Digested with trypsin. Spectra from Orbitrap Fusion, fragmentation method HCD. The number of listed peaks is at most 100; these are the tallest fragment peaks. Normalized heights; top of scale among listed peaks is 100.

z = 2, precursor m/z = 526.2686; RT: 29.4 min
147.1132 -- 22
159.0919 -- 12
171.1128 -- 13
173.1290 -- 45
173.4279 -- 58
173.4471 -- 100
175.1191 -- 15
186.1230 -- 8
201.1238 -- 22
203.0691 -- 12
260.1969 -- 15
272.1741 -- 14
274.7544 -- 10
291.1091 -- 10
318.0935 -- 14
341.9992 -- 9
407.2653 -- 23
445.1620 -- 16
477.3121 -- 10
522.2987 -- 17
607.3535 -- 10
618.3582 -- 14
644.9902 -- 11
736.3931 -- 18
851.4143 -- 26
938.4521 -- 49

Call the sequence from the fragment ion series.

Precursor neutral mass is 1050.523 Da (m/z 526.2686, charge state 2+).

We read the y series from the C-terminus, starting from water plus a proton (19.018):
y1 147.1132: +128.0954 = K
y2 260.1969: +113.0837 = L/I
y3 407.2653: +147.0684 = F
y4 522.2987: +115.0334 = D
y6 736.3931: +214.0944 = a gap that could be D + V
y7 851.4143: +115.0212 = D
y8 938.4521: +87.0378 = S
Delta mass, final y ion to intact peptide (MH+): 113.08 = L/I

Together the steps give LSD<gap 214.0944>DFLK, with each open stretch written as its mass. L is written for L/I.

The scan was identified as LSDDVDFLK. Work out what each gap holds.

- DV: calculated 214.095, observed 214.0944
The whole peptide comes to 1050.523 Da, against 1050.523 measured.

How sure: 0.99
Fragment matches: y1 (147.1132) | y2 (260.1969) | y3 (407.2653) | y4 (522.2987) | y6 (736.3931) | y7 (851.4143) | y8 (938.4521) | b2 (201.1238) | a2 (173.1290) | int(SDD) (318.0935)